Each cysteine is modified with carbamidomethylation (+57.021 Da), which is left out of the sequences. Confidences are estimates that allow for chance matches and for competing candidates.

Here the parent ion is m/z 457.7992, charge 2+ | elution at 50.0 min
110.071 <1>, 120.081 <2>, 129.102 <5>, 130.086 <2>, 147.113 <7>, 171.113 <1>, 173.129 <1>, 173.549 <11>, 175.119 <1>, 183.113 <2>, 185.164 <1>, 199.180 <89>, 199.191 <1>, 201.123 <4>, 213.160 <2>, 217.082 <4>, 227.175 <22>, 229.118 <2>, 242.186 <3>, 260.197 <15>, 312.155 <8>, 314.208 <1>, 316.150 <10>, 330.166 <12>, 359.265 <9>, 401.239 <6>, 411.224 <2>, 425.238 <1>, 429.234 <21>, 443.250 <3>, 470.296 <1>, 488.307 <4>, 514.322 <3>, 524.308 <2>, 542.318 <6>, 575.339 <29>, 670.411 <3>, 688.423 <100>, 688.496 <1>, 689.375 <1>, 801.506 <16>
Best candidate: LIISEVLK
Confidence in the match: 99%
Elemental formula: C43H79N9O12
Error: -1.1 ppm
Share of listed intensity explained: 90%
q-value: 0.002
Protein: Protein mono-ADP-ribosyltransferase PARP14 (Parp14, Q2EMV9)
Position in protein: 1159-1166
Taxon: Mus musculus
Precursor neutral mass: 913.584 Da
Residues the ladder does not order: none
Peaks accounted for:
y1-H2O	129.102
y1-NH3	130.086
y1	147.113
int. IS-CO	173.129
int. IS-H2O	183.113
int. VL-CO	185.164
a2	199.180
int. IS	201.123
int. VL	213.160
int. SE	217.082
b2	227.175
int. EV	229.118
y2-H2O	242.186
y2	260.197
int. ISE-H2O	312.155
int. IIS	314.208
int. SEV	316.150
int. ISE	330.166
y3	359.265
int. ISEV	429.234
int. IISE	443.250
y4-H2O	470.296
y4	488.307
y5	575.339
y6-H2O	670.411
y6	688.423
y7	801.506

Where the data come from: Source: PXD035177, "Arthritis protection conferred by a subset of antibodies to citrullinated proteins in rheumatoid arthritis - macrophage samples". Derived from Mus musculus. Sample conditions: material: macrophage protein extract; treatment: LPS stimulation overnight; dose: 500 ng/ml LPS; extract: immunoprecipitation with biotinylated monoclonal antibody. Digestion: trypsin. The instrument was Orbitrap Fusion Lumos, and the fragmentation method was HCD.